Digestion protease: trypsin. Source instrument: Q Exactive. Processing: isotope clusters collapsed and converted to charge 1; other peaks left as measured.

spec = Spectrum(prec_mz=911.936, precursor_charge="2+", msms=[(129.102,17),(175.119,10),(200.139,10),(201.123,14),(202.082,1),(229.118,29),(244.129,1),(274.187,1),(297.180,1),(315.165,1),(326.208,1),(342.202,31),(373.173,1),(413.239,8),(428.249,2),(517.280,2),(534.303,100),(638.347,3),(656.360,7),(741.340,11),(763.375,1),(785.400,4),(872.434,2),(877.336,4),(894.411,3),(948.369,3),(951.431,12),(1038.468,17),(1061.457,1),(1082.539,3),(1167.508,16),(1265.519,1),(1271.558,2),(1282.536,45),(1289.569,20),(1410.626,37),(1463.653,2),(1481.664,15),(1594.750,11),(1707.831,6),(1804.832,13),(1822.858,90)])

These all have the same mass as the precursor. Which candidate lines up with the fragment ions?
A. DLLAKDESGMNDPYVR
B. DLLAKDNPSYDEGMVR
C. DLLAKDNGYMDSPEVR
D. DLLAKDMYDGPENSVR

A, DLLAKDESGMNDPYVR.

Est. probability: 99%
Peaks accounted for:
534.303	y4
1822.858	precursor
1282.536	y11
1410.626	y12
342.202	b3
229.118	b2
1289.569	b12
1038.468	y9
1167.508	y10
1481.664	y13
201.123	a2
951.431	y8
741.340	y13^2
1594.750	y14
175.119	y1
200.139	internal-AK
413.239	b4
656.360	b6
1707.831	y15
785.400	b7
894.411	y7
638.347	b6-H2O
517.280	y4-NH3
872.434	b8
1271.558	b12-H2O
428.249	internal-LAKD
1463.653	y13-H2O
763.375	y6
373.173	internal-KDE
274.187	y2
315.165	internal-AKD
244.129	internal-KD
1265.519	y11-NH3